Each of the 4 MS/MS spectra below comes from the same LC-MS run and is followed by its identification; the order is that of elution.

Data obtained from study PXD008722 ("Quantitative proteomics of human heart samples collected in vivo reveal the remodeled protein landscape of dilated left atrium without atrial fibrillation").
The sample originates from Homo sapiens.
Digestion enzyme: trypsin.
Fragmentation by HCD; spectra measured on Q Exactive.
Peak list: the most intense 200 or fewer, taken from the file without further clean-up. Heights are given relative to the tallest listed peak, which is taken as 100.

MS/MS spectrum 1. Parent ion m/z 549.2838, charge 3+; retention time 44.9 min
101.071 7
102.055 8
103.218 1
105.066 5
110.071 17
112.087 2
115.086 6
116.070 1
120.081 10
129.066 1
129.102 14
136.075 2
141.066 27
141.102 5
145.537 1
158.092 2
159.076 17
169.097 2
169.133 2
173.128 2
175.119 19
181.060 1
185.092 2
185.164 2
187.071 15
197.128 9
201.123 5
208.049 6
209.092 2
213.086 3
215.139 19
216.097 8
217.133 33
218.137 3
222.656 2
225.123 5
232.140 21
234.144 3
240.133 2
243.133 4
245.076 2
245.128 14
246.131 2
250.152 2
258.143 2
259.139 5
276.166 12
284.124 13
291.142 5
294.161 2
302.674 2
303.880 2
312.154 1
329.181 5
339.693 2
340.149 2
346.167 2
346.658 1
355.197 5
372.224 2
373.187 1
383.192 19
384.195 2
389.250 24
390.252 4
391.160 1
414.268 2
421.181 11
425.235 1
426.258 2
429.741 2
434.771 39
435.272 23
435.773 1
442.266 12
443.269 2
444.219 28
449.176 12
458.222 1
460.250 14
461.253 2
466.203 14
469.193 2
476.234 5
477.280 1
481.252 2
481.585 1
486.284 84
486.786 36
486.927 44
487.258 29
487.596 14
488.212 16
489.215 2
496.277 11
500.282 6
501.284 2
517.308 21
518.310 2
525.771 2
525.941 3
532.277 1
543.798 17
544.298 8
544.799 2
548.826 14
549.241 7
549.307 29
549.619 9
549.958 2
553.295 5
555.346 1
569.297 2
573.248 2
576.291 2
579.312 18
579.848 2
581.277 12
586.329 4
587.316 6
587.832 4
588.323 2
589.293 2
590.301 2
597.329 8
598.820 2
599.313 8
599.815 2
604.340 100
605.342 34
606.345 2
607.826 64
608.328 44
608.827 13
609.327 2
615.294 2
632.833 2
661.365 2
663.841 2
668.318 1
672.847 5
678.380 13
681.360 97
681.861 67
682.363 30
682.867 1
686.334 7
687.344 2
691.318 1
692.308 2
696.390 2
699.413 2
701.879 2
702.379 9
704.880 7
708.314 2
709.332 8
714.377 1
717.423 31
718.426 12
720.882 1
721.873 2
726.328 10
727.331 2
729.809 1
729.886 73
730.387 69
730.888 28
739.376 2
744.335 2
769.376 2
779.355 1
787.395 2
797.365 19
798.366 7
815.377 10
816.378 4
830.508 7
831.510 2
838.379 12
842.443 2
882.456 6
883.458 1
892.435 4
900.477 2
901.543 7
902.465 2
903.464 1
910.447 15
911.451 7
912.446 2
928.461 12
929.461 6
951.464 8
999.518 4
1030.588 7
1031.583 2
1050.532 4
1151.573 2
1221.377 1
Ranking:
1. ADPFQDLRLESPTR selected as M+1 (confidence 99%)
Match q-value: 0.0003
Protein: Gamma-sarcoglycan (SGCG, Q13326)
Location: 186-199
Peak labels: 175.119 = y1 | 276.166 = y2 | 460.250 = y4 | 589.293 = y5 | 702.379 = y6 | 429.741 = y7(2+) | 486.284 = y8(2+) | 543.798 = y9(2+) | 607.826 = y10(2+) | 681.360 = y11(2+) | 729.886 = y12(2+) | 486.927 = y12(3+) | 787.395 = y13(2+) | 187.071 = b2 | 284.124 = b3 | 158.092 = y1-NH3 | 259.139 = y2-NH3 | 477.280 = y8-H2O(2+) | 598.820 = y10-H2O(2+) | 599.313 = y10-NH3(2+) | 672.847 = y11-NH3(2+) | 720.882 = y12-H2O(2+) | 159.076 = a2 | 373.187 = int. PFQ | 391.160 = int. FQD | 488.212 = int. DPFQ | 101.071 = immonium Q | 102.055 = immonium E | 112.087 = immonium R-NH3 | 120.081 = immonium F | 461.253 = y4 iso1 | 486.786 = y8(2+) iso1 | 487.258 = y12(3+) iso1 | 487.596 = y12(3+) iso2 | 489.215 = int. DPFQ iso1 | 544.298 = y9(2+) iso1 | 544.799 = y9(2+) iso2 | 590.301 = y5 iso1 | 599.815 = y10-NH3(2+) iso1 | 608.328 = y10(2+) iso1 | 608.827 = y10(2+) iso2 | 609.327 = y10(2+) iso3 | 681.861 = y11(2+) iso1 | 682.363 = y11(2+) iso2 | 682.867 = y11(2+) iso3 | 730.387 = y12(2+) iso1 | 730.888 = y12(2+) iso2

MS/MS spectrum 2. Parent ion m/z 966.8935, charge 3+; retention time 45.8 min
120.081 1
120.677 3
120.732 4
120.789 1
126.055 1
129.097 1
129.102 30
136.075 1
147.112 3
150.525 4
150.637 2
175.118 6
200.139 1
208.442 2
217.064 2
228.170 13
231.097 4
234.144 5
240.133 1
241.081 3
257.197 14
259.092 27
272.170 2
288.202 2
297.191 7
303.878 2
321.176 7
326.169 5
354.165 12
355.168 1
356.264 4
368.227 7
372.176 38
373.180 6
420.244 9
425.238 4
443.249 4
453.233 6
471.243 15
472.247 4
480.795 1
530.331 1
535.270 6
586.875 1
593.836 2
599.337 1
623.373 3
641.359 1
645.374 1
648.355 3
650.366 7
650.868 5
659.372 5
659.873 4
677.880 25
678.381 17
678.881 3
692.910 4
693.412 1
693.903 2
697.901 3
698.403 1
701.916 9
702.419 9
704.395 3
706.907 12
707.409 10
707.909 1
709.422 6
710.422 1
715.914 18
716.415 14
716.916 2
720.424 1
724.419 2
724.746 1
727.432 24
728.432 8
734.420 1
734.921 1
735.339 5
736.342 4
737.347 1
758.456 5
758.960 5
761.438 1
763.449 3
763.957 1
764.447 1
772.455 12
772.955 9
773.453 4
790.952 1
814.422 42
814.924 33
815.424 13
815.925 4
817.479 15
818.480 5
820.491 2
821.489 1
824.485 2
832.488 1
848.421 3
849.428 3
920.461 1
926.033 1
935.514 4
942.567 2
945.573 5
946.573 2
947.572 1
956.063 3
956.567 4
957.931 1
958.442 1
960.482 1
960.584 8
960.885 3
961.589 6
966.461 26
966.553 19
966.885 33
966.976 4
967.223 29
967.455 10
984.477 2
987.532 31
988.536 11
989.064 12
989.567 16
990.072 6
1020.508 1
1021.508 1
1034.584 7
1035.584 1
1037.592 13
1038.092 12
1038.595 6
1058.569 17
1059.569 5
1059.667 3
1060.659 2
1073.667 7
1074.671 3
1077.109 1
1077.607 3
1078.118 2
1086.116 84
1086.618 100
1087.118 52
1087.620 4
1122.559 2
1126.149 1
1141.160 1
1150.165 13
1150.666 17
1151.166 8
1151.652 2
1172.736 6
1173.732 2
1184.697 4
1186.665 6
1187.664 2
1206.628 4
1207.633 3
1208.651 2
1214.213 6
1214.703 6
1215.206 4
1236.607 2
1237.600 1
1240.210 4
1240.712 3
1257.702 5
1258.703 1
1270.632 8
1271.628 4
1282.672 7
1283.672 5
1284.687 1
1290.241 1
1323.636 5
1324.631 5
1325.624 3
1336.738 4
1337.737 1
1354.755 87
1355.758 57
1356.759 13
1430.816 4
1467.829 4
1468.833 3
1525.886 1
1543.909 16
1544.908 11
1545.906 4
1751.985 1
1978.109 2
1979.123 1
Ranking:
1. EEIVKKPPPPTTLIPAKAPEIIDVSSK selected as M+1 (confidence 99%)
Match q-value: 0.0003
Protein: Titin (TTN, Q8WZ42)
Location: 9934-9960
Peak labels: 147.112 = y1 | 234.144 = y2 | 321.176 = y3 | 420.244 = y4 | 535.270 = y5 | 648.355 = y6 | 761.438 = y7 | 987.532 = y9 | 1058.569 = y10 | 1186.665 = y11 | 593.836 = y11(2+) | 1257.702 = y12 | 1354.755 = y13 | 677.880 = y13(2+) | 1467.829 = y14 | 734.420 = y14(2+) | 989.064 = y19(2+) | 1037.592 = y20(2+) | 1086.116 = y21(2+) | 1150.165 = y22(2+) | 1214.213 = y23(2+) | 259.092 = b2 | 372.176 = b3 | 471.243 = b4 | 599.337 = b5 | 727.432 = b6 | 824.485 = b7 | 659.372 = b12(2+) | 1430.816 = b13 | 715.914 = b13(2+) | 1543.909 = b14 | 772.455 = b14(2+) | 956.063 = b18(2+) | 129.102 = y1-H2O | 1336.738 = y13-H2O | 832.488 = y16-H2O(2+) | 1077.109 = y21-H2O(2+) | 1077.607 = y21-NH3(2+) | 1141.160 = y22-H2O(2+) | 241.081 = b2-H2O | 354.165 = b3-H2O | 453.233 = b4-H2O | 709.422 = b6-H2O | 650.366 = b12-H2O(2+) | 706.907 = b13-H2O(2+) | 1525.886 = b14-H2O | 763.449 = b14-H2O(2+) | 231.097 = a2 | 443.249 = a4 | 960.885 = precursor-NH3(3+) | 966.553 = precursor(3+) | 200.139 = int. AK | 228.170 = int. VK | 257.197 = int. KK | 297.191 = int. PAK | 356.264 = int. VKK | 368.227 = int. PAKA | 623.373 = int. PPTTLI | 355.168 = b3-H2O iso1 | 373.180 = b3 iso1 | 472.247 = b4 iso1 | 650.868 = b12-H2O(2+) iso1 | 659.873 = b12(2+) iso1 | 678.381 = y13(2+) iso1 | 678.881 = y13(2+) iso2 | 707.409 = b13-H2O(2+) iso1 | 707.909 = b13-H2O(2+) iso2 | 710.422 = b6-H2O iso1 | 716.415 = b13(2+) iso1 | 716.916 = b13(2+) iso2 | 728.432 = b6 iso1 | 734.921 = y14(2+) iso1 | 763.957 = b14-H2O(2+) iso1 | 772.955 = b14(2+) iso1 | 773.453 = b14(2+) iso2 | 956.567 = b18(2+) iso1 | 966.885 = precursor(3+) iso1 | 967.223 = precursor(3+) iso2 | 988.536 = y9 iso1 | 989.567 = y19(2+) iso1 | 990.072 = y19(2+) iso2 | 1038.092 = y20(2+) iso1 | 1038.595 = y20(2+) iso2 | 1059.569 = y10 iso1 | 1078.118 = y21-NH3(2+) iso1 | 1086.618 = y21(2+) iso1 | 1087.118 = y21(2+) iso2 | 1087.620 = y21(2+) iso3 | 1150.666 = y22(2+) iso1 | 1151.166 = y22(2+) iso2 | 1187.664 = y11 iso1 | 1258.703 = y12 iso1 | 1337.737 = y13-H2O iso1 | 1355.758 = y13 iso1 | 1356.759 = y13 iso2 | 1468.833 = y14 iso1 | 1544.908 = b14 iso1 | 1545.906 = b14 iso2

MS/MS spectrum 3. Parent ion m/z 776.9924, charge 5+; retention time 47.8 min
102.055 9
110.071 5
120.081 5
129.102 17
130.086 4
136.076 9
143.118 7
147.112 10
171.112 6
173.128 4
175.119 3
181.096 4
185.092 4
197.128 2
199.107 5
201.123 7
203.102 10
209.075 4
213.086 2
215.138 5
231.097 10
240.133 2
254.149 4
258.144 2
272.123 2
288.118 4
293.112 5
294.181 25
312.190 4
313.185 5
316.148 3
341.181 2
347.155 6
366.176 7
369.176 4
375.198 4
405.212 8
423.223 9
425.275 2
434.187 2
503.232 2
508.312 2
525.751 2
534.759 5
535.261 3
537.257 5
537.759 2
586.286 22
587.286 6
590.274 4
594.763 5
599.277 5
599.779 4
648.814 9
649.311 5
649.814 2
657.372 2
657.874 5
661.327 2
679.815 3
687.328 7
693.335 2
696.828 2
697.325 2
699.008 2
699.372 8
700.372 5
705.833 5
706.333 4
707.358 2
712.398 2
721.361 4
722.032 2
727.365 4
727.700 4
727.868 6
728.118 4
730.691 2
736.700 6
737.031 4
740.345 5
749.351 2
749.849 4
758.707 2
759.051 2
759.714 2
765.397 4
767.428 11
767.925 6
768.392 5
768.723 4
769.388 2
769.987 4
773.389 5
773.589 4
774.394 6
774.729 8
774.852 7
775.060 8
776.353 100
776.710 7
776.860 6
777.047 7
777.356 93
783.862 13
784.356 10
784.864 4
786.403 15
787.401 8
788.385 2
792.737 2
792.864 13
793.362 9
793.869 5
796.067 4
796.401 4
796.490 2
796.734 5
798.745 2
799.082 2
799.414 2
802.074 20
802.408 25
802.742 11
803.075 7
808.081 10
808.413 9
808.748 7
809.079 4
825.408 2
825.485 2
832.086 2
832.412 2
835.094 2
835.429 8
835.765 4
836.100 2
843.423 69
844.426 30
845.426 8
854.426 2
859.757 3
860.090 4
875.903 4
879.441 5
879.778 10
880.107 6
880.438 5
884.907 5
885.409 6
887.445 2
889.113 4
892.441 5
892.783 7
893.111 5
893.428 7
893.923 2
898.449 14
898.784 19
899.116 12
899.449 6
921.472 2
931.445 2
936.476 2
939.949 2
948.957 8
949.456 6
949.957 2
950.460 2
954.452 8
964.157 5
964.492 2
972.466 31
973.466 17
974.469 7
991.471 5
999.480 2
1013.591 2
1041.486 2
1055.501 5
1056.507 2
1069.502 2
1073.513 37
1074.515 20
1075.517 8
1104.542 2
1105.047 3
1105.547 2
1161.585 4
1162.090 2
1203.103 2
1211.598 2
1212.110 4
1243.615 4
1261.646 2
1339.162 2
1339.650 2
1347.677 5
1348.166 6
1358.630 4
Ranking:
1. EVHHKNWHEVNSSPSKPTILTVDGLTEGSLYEFK selected as M+2 (confidence 99%)
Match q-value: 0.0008
Protein: Myomesin-2 (MYOM2, P54296)
Location: 751-784
Peak labels: 147.112 = y1 | 294.181 = y2 | 423.223 = y3 | 586.286 = y4 | 699.372 = y5 | 786.403 = y6 | 843.423 = y7 | 972.466 = y8 | 1073.513 = y9 | 537.257 = y9(2+) | 1243.615 = y11 | 1358.630 = y12 | 366.176 = b3 | 503.232 = b4 | 931.445 = b7 | 534.759 = b8(2+) | 599.277 = b9(2+) | 648.814 = b10(2+) | 705.833 = b11(2+) | 749.351 = b12(2+) | 792.864 = b13(2+) | 884.907 = b15(2+) | 590.274 = b15(3+) | 948.957 = b16(2+) | 699.008 = b18(3+) | 1104.542 = b19(2+) | 736.700 = b19(3+) | 774.394 = b20(3+) | 1211.598 = b21(2+) | 808.081 = b21(3+) | 879.441 = b23(3+) | 898.449 = b24(3+) | 129.102 = y1-H2O | 130.086 = y1-NH3 | 405.212 = y3-H2O | 341.181 = y5-H2O(2+) | 768.392 = y6-H2O | 825.408 = y7-H2O | 954.452 = y8-H2O | 1055.501 = y9-H2O | 727.365 = b6-H2O | 525.751 = b8-H2O(2+) | 696.828 = b11-H2O(2+) | 740.345 = b12-H2O(2+) | 783.862 = b13-H2O(2+) | 875.903 = b15-H2O(2+) | 939.949 = b16-H2O(2+) | 1203.103 = b21-NH3(2+) | 102.055 = a1 | 201.123 = a2 | 143.118 = int. GL-CO | 171.112 = int. GL | 181.096 = int. PT-H2O | 185.092 = int. SP | 197.128 = int. TI-H2O | 199.107 = int. PT | 203.102 = int. TE-CO | 213.086 = int. TE-H2O | 215.138 = int. TI | 231.097 = int. TE | 240.133 = int. GSL-H2O | 258.144 = int. GSL | 272.123 = int. SSP | 288.118 = int. TEG | 293.112 = int. YE | 312.190 = int. PTI | 313.185 = int. PSK | 316.148 = int. TVD | 425.275 = int. PTIL | 110.071 = immonium H | 120.081 = immonium F | 136.076 = immonium Y | 535.261 = b8(2+) iso1 | 537.759 = y9(2+) iso1 | 587.286 = y4 iso1 | 599.779 = b9(2+) iso1 | 649.311 = b10(2+) iso1 | 649.814 = b10(2+) iso2 | 697.325 = b11-H2O(2+) iso1 | 700.372 = y5 iso1 | 706.333 = b11(2+) iso1 | 737.031 = b19(3+) iso1 | 749.849 = b12(2+) iso1 | 774.729 = b20(3+) iso1 | 775.060 = b20(3+) iso2 | 787.401 = y6 iso1 | 793.362 = b13(2+) iso1 | 793.869 = b13(2+) iso2 | 808.413 = b21(3+) iso1 | 808.748 = b21(3+) iso2 | 809.079 = b21(3+) iso3 | 844.426 = y7 iso1 | 845.426 = y7 iso2 | 879.778 = b23(3+) iso1 | 880.107 = b23(3+) iso2 | 880.438 = b23(3+) iso3 | 885.409 = b15(2+) iso1 | 898.784 = b24(3+) iso1 | 899.116 = b24(3+) iso2 | 899.449 = b24(3+) iso3 | 949.456 = b16(2+) iso1 | 949.957 = b16(2+) iso2 | 950.460 = b16(2+) iso3 | 973.466 = y8 iso1 | 974.469 = y8 iso2 | 1056.507 = y9-H2O iso1 | 1074.515 = y9 iso1 | 1075.517 = y9 iso2 | 1105.047 = b19(2+) iso1 | 1105.547 = b19(2+) iso2 | 1212.110 = b21(2+) iso1

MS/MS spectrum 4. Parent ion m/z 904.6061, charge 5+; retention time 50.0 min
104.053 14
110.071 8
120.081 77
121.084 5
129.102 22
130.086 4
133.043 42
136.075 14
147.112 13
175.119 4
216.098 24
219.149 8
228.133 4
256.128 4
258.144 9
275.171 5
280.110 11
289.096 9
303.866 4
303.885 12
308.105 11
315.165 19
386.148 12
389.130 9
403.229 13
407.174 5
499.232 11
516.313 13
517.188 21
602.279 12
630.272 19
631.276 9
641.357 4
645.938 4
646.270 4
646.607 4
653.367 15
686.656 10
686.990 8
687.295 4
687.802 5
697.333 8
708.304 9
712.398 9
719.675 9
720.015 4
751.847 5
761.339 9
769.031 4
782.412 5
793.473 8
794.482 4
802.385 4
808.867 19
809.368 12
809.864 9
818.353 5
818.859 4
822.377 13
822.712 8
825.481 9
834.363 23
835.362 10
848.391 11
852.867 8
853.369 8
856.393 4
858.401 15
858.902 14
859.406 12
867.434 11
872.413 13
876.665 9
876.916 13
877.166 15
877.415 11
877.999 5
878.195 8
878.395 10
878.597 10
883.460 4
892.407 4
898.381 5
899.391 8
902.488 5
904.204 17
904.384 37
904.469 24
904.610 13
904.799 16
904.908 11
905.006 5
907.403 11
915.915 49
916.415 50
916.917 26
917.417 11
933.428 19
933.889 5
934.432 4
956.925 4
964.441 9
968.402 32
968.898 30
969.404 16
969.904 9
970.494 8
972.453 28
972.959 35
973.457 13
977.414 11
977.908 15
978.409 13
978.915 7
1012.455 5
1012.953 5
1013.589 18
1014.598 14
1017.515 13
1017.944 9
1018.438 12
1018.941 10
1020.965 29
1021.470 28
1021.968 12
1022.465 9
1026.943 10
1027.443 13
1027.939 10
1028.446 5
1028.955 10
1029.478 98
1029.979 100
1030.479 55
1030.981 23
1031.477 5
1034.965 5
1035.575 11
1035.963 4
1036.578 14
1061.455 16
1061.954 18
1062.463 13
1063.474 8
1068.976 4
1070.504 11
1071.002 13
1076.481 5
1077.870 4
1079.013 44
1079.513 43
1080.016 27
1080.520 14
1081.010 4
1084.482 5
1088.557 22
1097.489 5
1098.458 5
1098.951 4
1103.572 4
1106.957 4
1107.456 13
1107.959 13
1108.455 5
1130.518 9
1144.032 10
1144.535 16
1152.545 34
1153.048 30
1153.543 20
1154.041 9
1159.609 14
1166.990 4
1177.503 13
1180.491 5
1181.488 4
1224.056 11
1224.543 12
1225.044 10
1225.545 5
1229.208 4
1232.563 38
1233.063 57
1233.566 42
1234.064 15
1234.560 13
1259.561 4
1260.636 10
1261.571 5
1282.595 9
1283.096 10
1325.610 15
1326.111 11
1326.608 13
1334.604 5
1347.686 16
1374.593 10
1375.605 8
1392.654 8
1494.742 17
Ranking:
1. MPC(+57.02)QIGFVEDKSENC(+57.02)ASVC(+57.02)FVNLDVNKDEC(+57.02)STEHLQQK selected as M+3 (confidence 99%)
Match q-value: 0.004
Protein: A-kinase anchor protein SPHKAP (SPHKAP, Q2M3C7)
Location: 66-103
Peak labels: 147.112 = y1 | 275.171 = y2 | 403.229 = y3 | 516.313 = y4 | 653.367 = y5 | 782.412 = y6 | 883.460 = y7 | 970.494 = y8 | 1130.518 = y9 | 1259.561 = y10 | 1374.593 = y11 | 687.802 = y11(2+) | 751.847 = y12(2+) | 808.867 = y13(2+) | 858.401 = y14(2+) | 915.915 = y15(2+) | 972.453 = y16(2+) | 1029.478 = y17(2+) | 686.656 = y17(3+) | 1079.013 = y18(2+) | 719.675 = y18(3+) | 1152.545 = y19(2+) | 1232.563 = y20(2+) | 1325.610 = y22(2+) | 389.130 = b3 | 517.188 = b4 | 630.272 = b5 | 687.295 = b6 | 834.363 = b7 | 933.428 = b8 | 1177.503 = b10 | 761.339 = b13(2+) | 818.353 = b14(2+) | 898.381 = b15(2+) | 933.889 = b16(2+) | 977.414 = b17(2+) | 1026.943 = b18(2+) | 1106.957 = b19(2+) | 1180.491 = b20(2+) | 129.102 = y1-H2O | 130.086 = y1-NH3 | 258.144 = y2-NH3 | 907.403 = y15-NH3(2+) | 1020.965 = y17-NH3(2+) | 1070.504 = y18-NH3(2+) | 1144.032 = y19-NH3(2+) | 1224.056 = y20-NH3(2+) | 968.402 = b17-H2O(2+) | 1017.944 = b18-H2O(2+) | 1018.438 = b18-NH3(2+) | 602.279 = a5 | 228.133 = int. NL | 280.110 = int. C(+57.02)F-CO | 289.096 = int. C(+57.02)Q | 308.105 = int. C(+57.02)F | 386.148 = int. PC(+57.02)Q | 407.174 = int. VC(+57.02)F | 499.232 = int. PC(+57.02)QI | 104.053 = immonium M | 110.071 = immonium H | 120.081 = immonium F | 133.043 = immonium C(cam) | 121.084 = immonium F iso1 | 631.276 = b5 iso1 | 686.990 = y17(3+) iso1 | 720.015 = y18(3+) iso1 | 809.368 = y13(2+) iso1 | 809.864 = y13(2+) iso2 | 818.859 = b14(2+) iso1 | 835.362 = b7 iso1 | 858.902 = y14(2+) iso1 | 859.406 = y14(2+) iso2 | 916.415 = y15(2+) iso1 | 916.917 = y15(2+) iso2 | 917.417 = y15(2+) iso3 | 934.432 = b8 iso1 | 968.898 = b17-H2O(2+) iso1 | 969.404 = b17-H2O(2+) iso2 | 969.904 = b17-H2O(2+) iso3 | 972.959 = y16(2+) iso1 | 973.457 = y16(2+) iso2 | 977.908 = b17(2+) iso1 | 978.409 = b17(2+) iso2 | 978.915 = b17(2+) iso3 | 1018.941 = b18-NH3(2+) iso1 | 1021.470 = y17-NH3(2+) iso1 | 1021.968 = y17-NH3(2+) iso2 | 1022.465 = y17-NH3(2+) iso3 | 1027.443 = b18(2+) iso1 | 1027.939 = b18(2+) iso2 | 1028.446 = b18(2+) iso3 | 1029.979 = y17(2+) iso1 | 1030.479 = y17(2+) iso2 | 1030.981 = y17(2+) iso3 | 1071.002 = y18-NH3(2+) iso1 | 1079.513 = y18(2+) iso1 | 1080.016 = y18(2+) iso2 | 1080.520 = y18(2+) iso3 | 1107.456 = b19(2+) iso1 | 1107.959 = b19(2+) iso2 | 1108.455 = b19(2+) iso3 | 1144.535 = y19-NH3(2+) iso1 | 1153.048 = y19(2+) iso1 | 1153.543 = y19(2+) iso2 | 1154.041 = y19(2+) iso3 | 1233.063 = y20(2+) iso1 | 1233.566 = y20(2+) iso2 | 1234.064 = y20(2+) iso3 | 1326.111 = y22(2+) iso1 | 1326.608 = y22(2+) iso2 | 1375.605 = y11 iso1